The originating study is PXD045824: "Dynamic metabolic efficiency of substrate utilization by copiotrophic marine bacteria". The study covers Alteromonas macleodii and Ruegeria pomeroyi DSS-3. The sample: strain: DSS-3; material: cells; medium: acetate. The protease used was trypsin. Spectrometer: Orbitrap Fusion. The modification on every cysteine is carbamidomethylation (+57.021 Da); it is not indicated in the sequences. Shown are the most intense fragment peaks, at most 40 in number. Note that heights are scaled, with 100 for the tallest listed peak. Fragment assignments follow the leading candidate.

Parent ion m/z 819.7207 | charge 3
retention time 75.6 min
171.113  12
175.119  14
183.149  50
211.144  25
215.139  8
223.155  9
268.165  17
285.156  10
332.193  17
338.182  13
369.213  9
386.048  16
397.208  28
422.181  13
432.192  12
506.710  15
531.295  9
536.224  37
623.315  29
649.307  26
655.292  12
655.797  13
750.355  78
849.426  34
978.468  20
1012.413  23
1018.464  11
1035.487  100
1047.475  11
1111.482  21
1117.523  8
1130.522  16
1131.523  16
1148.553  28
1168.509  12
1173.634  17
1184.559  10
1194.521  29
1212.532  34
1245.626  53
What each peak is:
- 1035.487: y9
- 750.355: y6
- 1245.626: y11
- 183.149: int(PI-CO)
- 536.224: y4
- 1212.532: b12
- 849.426: y7
- 623.315: y11++
- 1194.521: b12-H2O
- 397.208: int(PIGE)
- 649.307: y5
- 211.144: int(PI)
- 1012.413: b10
- 1111.482: b11
- 978.468: y8
- 268.165: int(PIG)
- 506.710: b10++
- 175.119: y1
- 655.797: b13++ isotope
- 422.181: y3
- 171.113: b2
- 432.192: b4
- 655.292: b13++
- 1018.464: y9-NH3
- 285.156: b3
- 1184.559: y22-H2O++
- 369.213: int(TPIG)
- 215.139: int(TL)
Best match: AVNM[+15.9949]PSHGSDVTPIGEVTLNSCR
Posterior probability: 0.99
Modified residues: oxidation on M4
Calculated monoisotopic mass: 2456.1424 Da
Precursor mass error: -0.9 ppm
Protein match: Esterase EstC, putative (SPOA0433, Q5LKE8)
Protein positions: 33-55
Stretches of unproven order: A1-V2, P5-D10, S21-C22